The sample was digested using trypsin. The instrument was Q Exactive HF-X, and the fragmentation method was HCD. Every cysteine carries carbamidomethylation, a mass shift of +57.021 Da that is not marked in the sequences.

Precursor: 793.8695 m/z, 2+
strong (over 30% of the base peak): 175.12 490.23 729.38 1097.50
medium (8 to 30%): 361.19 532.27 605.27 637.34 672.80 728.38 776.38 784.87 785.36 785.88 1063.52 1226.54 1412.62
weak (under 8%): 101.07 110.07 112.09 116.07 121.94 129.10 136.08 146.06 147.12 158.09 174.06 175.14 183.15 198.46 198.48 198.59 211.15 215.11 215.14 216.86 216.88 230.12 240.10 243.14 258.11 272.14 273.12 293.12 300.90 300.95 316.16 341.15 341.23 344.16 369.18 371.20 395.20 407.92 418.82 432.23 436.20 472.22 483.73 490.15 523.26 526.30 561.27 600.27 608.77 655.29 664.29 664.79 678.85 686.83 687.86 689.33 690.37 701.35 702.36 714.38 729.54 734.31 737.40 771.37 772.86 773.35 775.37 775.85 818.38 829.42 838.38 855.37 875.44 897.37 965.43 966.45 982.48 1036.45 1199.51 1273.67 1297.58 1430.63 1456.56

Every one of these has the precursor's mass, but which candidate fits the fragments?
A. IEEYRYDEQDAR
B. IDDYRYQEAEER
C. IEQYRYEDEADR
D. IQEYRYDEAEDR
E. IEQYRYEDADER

Chosen: C (IEQYRYEDEADR). Count the b and y ions that match: 6 for A, 2 for B, 15 for C, 10 for D and 12 for E.

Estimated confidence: near certain, 99%
Fragment annotation:
175.12: y1
361.19: y3
490.23: y4
734.31: y6
897.37: y7
608.77: y9(2+)
672.80: y10(2+)
243.14: b2
371.20: b3
690.37: b5
982.48: b7
1097.50: b8
1226.54: b9
1297.58: b10
1412.62: b11
158.09: y1-NH3
272.14: y2-H2O
273.12: y2-NH3
344.16: y3-NH3
472.22: y4-H2O
1036.45: y8-NH3
1199.51: y9-NH3
664.29: y10-NH3(2+)
605.27: b9-NH3(2+)
215.14: a2
784.87: prec-H2O(2+)
785.36: prec-NH3(2+)
230.12: internal-EQ-CO
240.10: internal-EQ-H2O
258.11: internal-EQ
293.12: internal-YE
101.07: Q immonium
112.09: R-NH3 immonium
136.08: Y immonium